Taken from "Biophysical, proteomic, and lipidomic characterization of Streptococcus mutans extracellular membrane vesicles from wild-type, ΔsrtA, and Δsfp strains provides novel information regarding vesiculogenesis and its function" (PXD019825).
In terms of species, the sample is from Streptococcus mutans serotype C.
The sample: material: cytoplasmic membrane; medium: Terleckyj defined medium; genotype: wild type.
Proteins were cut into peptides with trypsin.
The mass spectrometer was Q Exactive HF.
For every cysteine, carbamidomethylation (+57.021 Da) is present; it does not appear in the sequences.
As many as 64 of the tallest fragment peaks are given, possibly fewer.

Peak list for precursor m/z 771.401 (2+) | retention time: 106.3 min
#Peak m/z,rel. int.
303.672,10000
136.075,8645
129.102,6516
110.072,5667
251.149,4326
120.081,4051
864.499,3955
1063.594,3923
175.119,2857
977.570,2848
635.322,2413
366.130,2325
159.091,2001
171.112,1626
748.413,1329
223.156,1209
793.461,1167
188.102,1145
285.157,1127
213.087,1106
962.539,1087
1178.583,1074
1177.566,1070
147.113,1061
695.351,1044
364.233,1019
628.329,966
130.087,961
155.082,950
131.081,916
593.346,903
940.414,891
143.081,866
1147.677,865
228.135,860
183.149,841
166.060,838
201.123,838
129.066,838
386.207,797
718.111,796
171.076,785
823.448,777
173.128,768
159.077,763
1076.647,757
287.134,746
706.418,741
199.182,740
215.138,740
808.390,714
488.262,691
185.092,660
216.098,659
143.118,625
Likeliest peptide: SDYLTTLLFQANR [99%]
Chemical formula: C69H108N18O22; Monoisotopic mass: 1540.7886 Da; Matched intensity: 28%; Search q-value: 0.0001; Protein match: Cell division protein DivIB (divIB, A0AAX1K0R0); Residues: 153-165; Organism: Streptococcus mutans; Precursor neutral mass: 1540.787 Da; Residues the ladder does not order: S1-Y3, T6-L7, Q10-N12
Peak assignments: 120.081 imm F | 136.075 imm Y | 175.119 y(1) | 366.130 b(3) | 488.262 y(4) | 635.322 y(5) | 748.413 y(6) | 962.539 y(8) | 1063.594 y(9)